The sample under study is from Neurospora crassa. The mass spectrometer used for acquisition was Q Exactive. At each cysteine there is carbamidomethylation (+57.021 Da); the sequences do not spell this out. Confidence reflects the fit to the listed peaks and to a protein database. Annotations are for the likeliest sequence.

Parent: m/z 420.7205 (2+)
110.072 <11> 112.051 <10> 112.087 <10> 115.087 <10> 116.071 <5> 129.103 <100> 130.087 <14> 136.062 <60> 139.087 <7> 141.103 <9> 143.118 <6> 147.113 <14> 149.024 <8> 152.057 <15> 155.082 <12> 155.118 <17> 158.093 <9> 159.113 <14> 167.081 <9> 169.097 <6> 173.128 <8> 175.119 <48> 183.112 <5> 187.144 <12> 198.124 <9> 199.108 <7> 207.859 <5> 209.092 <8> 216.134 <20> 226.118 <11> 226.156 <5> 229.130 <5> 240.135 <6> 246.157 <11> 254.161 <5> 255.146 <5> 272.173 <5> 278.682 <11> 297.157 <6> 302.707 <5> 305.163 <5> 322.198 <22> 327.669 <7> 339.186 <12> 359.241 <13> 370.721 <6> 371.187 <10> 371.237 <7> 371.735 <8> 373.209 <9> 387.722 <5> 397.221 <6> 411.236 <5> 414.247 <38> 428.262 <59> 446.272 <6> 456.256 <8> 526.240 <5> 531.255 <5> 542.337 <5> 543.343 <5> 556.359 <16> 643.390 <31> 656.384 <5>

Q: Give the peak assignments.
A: {"428.262": "y4-H3PO4+", "175.119": "y1+", "643.390": "y6-H3PO4+", "322.198": "y6-H3PO4++", "556.359": "y5-H3PO4+", "159.113": "a2+", "359.241": "y3+", "278.682": "y5-H3PO4++", "246.157": "y2+", "112.087": "immonium R-NH3", "371.187": "y6++", "158.093": "y1-NH3+", "371.735": "prec-H3PO4++", "327.669": "y5++", "169.097": "b2-H2O+", "526.240": "y4+", "229.130": "y2-NH3+"}

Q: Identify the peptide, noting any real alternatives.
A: VSKS(+79.97)IAR
Estimated confidence: very strong, 99%